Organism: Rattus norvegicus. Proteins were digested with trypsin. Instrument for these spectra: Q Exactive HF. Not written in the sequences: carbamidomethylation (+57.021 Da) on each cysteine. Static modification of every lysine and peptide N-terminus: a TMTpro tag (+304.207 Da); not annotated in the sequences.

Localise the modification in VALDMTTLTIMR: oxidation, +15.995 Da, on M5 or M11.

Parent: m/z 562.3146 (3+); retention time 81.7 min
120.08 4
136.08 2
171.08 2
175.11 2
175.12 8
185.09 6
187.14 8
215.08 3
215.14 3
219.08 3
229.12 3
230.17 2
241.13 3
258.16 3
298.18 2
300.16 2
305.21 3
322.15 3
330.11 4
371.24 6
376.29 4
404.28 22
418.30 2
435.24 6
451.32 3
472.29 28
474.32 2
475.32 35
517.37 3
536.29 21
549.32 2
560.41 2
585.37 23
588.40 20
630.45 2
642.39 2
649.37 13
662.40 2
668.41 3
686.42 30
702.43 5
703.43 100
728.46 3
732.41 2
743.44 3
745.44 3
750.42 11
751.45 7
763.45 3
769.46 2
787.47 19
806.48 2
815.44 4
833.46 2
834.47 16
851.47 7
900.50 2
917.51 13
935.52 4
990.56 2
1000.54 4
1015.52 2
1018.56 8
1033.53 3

Putting the modification on M11 matches y4+ at 536.29, y5+ at 649.37 and b5+ at 834.47; putting it on M5 does not. Site = M11; peptide = VALDMTTLTIM[Oxidation]R.

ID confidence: 99%
Peak identities:
175.12 → y1+
187.14 → internal TL-CO
215.14 → internal TL
229.12 → internal LD
258.16 → y2-CH4SO+
300.16 → internal ALD
305.21 → whole tag
322.15 → y2+
371.24 → y3-CH4SO+
376.29 → a1+
404.28 → b1+
435.24 → y3+
472.29 → y4-CH4SO+
475.32 → b2+
536.29 → y4+
560.41 → a3+
585.37 → y5-CH4SO+
588.40 → b3+
649.37 → y5+
686.42 → y6-CH4SO+
703.43 → b4+
732.41 → y6-H2O+
750.42 → y6+
787.47 → y7-CH4SO+
806.48 → a5+
833.46 → y7-H2O+
834.47 → b5+
851.47 → y7+
917.51 → b6-H2O+
935.52 → b6+
1018.56 → b7-H2O+
1033.53 → y9-CH4SO+